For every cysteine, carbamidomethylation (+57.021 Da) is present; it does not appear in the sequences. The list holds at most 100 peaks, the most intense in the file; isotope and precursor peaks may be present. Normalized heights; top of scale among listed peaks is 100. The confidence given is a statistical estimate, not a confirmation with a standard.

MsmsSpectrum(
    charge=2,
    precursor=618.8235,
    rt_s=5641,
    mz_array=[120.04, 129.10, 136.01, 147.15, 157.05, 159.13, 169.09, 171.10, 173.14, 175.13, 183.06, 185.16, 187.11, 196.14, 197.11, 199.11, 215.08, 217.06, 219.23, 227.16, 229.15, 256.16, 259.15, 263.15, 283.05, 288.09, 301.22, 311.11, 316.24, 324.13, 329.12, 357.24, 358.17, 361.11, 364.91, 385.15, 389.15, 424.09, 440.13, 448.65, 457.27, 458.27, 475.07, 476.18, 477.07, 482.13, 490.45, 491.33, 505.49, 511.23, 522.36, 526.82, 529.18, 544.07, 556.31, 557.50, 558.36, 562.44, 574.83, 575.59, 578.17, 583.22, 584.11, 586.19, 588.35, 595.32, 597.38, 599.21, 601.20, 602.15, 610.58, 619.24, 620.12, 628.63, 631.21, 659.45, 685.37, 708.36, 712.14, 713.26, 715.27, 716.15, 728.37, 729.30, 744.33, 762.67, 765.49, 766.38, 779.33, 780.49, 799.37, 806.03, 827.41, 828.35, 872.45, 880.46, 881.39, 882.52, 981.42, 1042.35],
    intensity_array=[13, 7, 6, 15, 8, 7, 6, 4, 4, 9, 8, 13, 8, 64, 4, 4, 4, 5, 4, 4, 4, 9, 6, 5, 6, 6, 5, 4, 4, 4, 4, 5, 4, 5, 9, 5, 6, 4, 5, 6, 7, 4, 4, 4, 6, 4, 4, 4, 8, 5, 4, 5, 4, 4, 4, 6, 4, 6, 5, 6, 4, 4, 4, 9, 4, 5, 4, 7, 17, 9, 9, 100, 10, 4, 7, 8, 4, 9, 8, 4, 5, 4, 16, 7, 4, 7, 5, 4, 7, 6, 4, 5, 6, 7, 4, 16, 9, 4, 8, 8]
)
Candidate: SPATTALCLFR [confident]
PTMs: only the fixed ones | Monoisotopic mass: 1235.6332 Da | Error: -0.6 ppm | Intensity explained: 18% | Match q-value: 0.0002 | Protein: Plexin-C1 (Plxnc1, Q9QZC2) | Protein positions: 322-332 | Taxon: Mus musculus | Precursor neutral mass: 1235.632 Da
Matched peaks:
mz,ion
120.04,immonium F
157.05,a2
175.13,y1
185.16,b2
256.16,b3
329.12,a4
357.24,b4
440.13,b5-H2O
511.23,b6-H2O
526.82,y9^2+
529.18,b6
595.32,y4
708.36,y5
779.33,y6
880.46,y7
881.39,y7 isotope
981.42,y8

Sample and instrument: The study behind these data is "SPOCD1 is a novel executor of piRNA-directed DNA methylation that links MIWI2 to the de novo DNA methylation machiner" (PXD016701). Sample source (organism): Mus musculus. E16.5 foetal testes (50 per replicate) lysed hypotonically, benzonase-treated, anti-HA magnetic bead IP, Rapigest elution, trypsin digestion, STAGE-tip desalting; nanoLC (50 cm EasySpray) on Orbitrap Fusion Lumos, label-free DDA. Experimental condition: material: foetal testis; time: embryonic day 16.5; genotype: wild type; treatment: benzonase; extract: anti-HA immunoprecipitation. Proteolysis was carried out with trypsin. Spectra were recorded on Orbitrap Fusion Lumos using HCD fragmentation. Low-resolution MS/MS; allow 0.5 m/z on fragment masses.